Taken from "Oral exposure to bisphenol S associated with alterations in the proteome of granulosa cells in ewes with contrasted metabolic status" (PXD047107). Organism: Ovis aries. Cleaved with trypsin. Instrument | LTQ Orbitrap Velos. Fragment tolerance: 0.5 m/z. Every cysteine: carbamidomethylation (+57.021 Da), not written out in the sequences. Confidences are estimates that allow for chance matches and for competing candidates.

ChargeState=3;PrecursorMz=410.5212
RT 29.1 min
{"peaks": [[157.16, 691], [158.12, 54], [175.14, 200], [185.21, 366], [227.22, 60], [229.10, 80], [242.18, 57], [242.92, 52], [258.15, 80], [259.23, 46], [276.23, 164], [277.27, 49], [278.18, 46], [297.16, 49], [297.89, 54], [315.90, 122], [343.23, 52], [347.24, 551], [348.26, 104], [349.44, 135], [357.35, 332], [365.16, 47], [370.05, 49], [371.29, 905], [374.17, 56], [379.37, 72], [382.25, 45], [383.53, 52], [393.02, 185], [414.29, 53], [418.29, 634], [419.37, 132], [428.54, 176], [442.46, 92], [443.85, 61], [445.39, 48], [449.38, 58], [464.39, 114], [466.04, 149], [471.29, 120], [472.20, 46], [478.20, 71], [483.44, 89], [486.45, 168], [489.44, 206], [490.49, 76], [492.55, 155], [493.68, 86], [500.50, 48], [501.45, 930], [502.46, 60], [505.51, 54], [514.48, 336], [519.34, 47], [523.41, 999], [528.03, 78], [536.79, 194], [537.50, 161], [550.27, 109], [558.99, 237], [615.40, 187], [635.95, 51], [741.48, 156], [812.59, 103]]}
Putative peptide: LAPEYEAAATR and a calcium ion in place of two protons (+37.947 Da), position not fixed by the fragments 90%
Measured neutral mass: 1228.542 Da
Marked peaks: [(157.16, "a2 or y1-H2O"), (175.14, "y1"), (185.21, "b2"), (276.23, "y2"), (347.24, "y3"), (371.29, "b6++"), (418.29, "y4"), (419.37, "y4 isotope"), (442.46, "b8++"), (471.29, "y5-H2O"), (472.20, "y5-H2O isotope"), (489.44, "y5"), (490.49, "y5 isotope"), (523.41, "y9++"), (558.99, "y10++")]